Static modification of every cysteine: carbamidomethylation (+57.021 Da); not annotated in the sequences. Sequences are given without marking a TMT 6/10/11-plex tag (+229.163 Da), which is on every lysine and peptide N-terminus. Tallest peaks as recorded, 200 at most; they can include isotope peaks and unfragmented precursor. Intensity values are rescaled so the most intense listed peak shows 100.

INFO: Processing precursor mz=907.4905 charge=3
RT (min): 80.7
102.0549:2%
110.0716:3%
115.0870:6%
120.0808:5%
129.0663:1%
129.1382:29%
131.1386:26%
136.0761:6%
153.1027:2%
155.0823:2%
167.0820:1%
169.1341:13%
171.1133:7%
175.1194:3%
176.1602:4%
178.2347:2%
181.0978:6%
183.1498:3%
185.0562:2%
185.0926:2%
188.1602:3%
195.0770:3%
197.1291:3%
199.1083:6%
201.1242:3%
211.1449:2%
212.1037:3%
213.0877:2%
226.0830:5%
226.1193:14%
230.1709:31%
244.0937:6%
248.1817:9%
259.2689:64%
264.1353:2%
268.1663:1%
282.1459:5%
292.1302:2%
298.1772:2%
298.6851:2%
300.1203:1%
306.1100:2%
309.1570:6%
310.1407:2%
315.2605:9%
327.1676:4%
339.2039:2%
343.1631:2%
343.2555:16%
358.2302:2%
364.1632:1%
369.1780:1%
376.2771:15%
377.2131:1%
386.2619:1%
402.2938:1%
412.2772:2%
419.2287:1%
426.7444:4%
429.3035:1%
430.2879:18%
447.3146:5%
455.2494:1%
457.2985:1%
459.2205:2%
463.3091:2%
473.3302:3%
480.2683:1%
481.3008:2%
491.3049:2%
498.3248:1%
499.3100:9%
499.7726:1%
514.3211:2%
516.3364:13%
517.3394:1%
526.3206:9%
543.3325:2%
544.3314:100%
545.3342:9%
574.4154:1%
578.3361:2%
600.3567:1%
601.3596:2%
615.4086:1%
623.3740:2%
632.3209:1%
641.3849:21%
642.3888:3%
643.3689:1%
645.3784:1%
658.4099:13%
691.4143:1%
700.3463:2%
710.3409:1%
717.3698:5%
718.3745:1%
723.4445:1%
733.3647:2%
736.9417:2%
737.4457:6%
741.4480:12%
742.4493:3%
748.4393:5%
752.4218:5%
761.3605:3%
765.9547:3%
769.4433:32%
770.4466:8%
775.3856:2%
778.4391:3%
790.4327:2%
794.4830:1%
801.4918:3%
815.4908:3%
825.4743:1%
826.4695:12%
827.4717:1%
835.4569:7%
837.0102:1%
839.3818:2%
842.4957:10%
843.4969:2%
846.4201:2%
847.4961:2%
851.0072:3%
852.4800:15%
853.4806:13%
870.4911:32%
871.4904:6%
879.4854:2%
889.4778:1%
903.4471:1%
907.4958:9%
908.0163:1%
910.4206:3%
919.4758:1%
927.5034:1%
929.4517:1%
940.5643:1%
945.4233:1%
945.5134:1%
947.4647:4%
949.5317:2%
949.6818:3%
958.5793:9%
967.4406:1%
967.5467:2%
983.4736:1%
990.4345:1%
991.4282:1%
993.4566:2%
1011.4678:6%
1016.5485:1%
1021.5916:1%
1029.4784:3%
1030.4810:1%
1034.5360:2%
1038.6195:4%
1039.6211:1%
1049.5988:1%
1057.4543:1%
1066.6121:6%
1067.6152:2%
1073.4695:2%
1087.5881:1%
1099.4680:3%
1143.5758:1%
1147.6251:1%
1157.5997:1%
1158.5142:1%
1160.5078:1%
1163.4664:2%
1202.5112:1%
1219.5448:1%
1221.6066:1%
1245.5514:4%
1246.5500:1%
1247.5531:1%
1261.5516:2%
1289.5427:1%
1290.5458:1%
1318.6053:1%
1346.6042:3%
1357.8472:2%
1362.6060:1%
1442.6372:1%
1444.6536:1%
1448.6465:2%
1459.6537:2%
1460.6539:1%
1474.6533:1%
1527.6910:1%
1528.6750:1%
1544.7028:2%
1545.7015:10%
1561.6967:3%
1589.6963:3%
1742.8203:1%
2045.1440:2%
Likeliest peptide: M(ox)GFEEATPIQAQTIPLGLSN(deam)K (strong)
Calculated mass: 2719.4508 Da; Protein match: DEAD-box ATP-dependent RNA helicase CshA (cshA, P96614); Residues whose order the peaks leave open: M1-E4, P8-I9, Q10-I14, P15-L16
Annotated peaks:
m/z 376.2771: y1
m/z 491.3049: y2
m/z 578.3361: y3
m/z 691.4143: y4
m/z 748.4393: y5
m/z 958.5793: y7
m/z 710.3409: b4
m/z 839.3818: b5
m/z 910.4206: b6
m/z 1011.4678: b7
m/z 1221.6066: b9
m/z 940.5643: y7-H2O
m/z 775.3856: b5-CH4SO
m/z 846.4201: b6-CH4SO
m/z 947.4647: b7-CH4SO
m/z 993.4566: b7-H2O
m/z 1157.5997: b9-CH4SO
m/z 983.4736: a7
m/z 907.4958: p+++
m/z 102.0549: immonium E
m/z 120.0808: immonium F
m/z 230.1709: whole tag
m/z 129.1382: tag reporter
m/z 131.1386: tag reporter

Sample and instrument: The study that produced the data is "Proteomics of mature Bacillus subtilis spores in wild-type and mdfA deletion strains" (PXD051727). Species of origin: Bacillus subtilis PY79. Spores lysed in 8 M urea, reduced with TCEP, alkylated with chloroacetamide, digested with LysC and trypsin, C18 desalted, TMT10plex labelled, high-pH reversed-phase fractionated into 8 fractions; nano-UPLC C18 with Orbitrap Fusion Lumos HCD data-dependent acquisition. Enzymatic digestion was performed using trypsin.